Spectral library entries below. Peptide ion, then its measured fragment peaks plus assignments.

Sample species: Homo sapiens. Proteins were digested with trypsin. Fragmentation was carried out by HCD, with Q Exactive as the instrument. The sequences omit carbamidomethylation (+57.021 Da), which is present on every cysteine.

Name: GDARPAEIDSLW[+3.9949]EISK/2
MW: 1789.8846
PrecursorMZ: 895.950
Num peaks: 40
129.102 21 y1-H2O
130.086 7 y1-NH3
146.060 8
147.113 15 y1
174.055 5
201.123 5 internal SL
216.134 10 y2-H2O
234.145 45 y2
320.124 8 internal W[+3.9949]E
347.229 21 y3
400.193 10 b4
476.271 10 y4
497.732 6 b10-H2O²⁺
506.738 8 b10²⁺
554.273 6 b11-H2O²⁺
563.280 5 b11²⁺
666.346 7 y5
697.324 9 b7
722.837 9 b13²⁺
753.387 10
800.919 7 y14-H2O²⁺
809.923 100 y14²⁺
866.460 10 y7
886.942 8 prec-H2O²⁺
925.433 24 b9
953.502 5
970.530 5
994.458 7 b10-H2O
1012.468 19 b10
1097.562 6 a11
1125.552 21 b11
1142.578 21
1272.619 16
1315.627 11 b12
1385.706 8
1391.704 12 y12
1416.671 6 a13
1444.668 42 b13
1529.758 6 a14
1557.750 18 b14
Probability: 0.90

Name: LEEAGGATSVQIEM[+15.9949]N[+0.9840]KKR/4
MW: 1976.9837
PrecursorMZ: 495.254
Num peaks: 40
101.071 27 Q immonium
102.055 25 E immonium
129.102 37
131.118 24
159.113 45
173.092 22 internal AT
175.119 53 y1
187.144 22
197.128 26
214.155 29 internal QI-CO
215.139 97 a2
216.158 22 y3²⁺
228.134 33 internal VQ
242.150 40 internal QI
243.134 71 b2
269.124 18
297.119 22
303.213 20 y2
422.729 18
431.309 66 y3
444.202 18
468.252 47 y7²⁺
491.277 25
491.770 35
523.276 61 y8-H2O²⁺
523.770 100 y8-NH3²⁺
532.282 65 y8²⁺
546.335 47 y4
581.815 37 y9²⁺
625.331 38 y10²⁺
628.291 22 b7
629.372 24 y5-CH4SO
693.370 28 y5
758.414 32 y6-CH4SO
817.341 26
822.412 46 y6
844.452 22
871.504 19 y7-CH4SO
935.497 31 y7
1063.558 19 y8
Probability: 0.95